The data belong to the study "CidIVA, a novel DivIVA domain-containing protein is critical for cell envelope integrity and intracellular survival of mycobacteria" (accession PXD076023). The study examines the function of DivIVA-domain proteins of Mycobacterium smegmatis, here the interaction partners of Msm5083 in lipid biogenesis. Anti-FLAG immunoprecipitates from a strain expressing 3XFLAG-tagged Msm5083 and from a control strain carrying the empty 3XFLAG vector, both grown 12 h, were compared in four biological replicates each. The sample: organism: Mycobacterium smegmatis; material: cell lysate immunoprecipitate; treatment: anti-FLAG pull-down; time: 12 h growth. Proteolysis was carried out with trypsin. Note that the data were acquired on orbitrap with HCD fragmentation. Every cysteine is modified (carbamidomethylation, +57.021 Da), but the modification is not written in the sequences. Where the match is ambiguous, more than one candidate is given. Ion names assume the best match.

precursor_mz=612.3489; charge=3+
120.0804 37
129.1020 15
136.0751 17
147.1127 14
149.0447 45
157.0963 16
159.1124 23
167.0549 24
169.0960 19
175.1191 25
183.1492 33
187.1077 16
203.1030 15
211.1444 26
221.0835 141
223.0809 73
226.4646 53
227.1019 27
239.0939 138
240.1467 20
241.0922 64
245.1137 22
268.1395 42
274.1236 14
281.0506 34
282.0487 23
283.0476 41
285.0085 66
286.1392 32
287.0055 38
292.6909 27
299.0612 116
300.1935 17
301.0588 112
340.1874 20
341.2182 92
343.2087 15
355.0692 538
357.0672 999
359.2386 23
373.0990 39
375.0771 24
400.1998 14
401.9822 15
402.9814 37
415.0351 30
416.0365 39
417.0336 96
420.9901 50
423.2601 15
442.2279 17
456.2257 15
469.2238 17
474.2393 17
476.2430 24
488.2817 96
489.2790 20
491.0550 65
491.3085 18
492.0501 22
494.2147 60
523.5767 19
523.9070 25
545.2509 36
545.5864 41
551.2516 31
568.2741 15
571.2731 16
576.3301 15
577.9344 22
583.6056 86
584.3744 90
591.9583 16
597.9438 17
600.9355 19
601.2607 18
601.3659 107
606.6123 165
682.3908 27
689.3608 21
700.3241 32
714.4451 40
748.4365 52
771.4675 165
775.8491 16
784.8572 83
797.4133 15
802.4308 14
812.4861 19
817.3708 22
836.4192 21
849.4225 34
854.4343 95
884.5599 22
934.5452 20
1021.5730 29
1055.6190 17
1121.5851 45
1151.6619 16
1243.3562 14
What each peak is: y1 +K = 147.1127; y5 = 584.3744; y5^2 = 292.6909; y7 +EV = 812.4861; y10 +PLE = 1151.6619; y10^2 = 576.3301; b3 +GDL = 286.1392; b5 +GV = 442.2279; b6 +E = 571.2731; y1-H2O = 129.1020
Suggested sequence: GDLGVELPLEEVPLVQK (favoured)
Observed mass: 1834.025 Da